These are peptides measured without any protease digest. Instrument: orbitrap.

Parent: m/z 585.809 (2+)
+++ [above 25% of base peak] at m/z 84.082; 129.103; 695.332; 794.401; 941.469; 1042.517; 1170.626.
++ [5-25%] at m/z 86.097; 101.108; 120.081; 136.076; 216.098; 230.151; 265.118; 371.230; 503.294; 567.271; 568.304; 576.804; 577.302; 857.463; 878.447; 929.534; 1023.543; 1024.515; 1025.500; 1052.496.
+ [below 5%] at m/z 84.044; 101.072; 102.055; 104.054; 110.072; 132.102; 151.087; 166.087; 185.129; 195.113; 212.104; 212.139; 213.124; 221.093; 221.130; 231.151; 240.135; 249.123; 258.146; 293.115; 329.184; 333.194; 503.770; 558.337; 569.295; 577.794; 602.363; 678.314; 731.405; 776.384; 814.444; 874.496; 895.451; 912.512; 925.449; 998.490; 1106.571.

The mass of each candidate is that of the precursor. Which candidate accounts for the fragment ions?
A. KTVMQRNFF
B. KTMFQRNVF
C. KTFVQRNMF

The peptide is KTFVQRNMF (C). Ion types: b and y; matched: 4 for A, 4 for B and 8 for C.

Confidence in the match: 99%
Matched peaks: 166.09 is y1, 567.27 is y4, 695.33 is y5, 794.40 is y6, 941.47 is y7, 1042.52 is y8, 230.15 is b2, 874.50 is b7, 1024.52 is y8-H2O, 1025.50 is y8-NH3, 212.14 is b2-H2O, 213.12 is b2-NH3, 857.46 is b7-NH3, 101.11 is a1, 576.80 is parent-H2O(2+), 577.30 is parent-NH3(2+), 221.13 is internal TF-CO, 249.12 is internal TF, 84.04 is imm Q-NH3, 84.08 is imm K-NH3, 101.07 is imm Q, 104.05 is imm M, 120.08 is imm F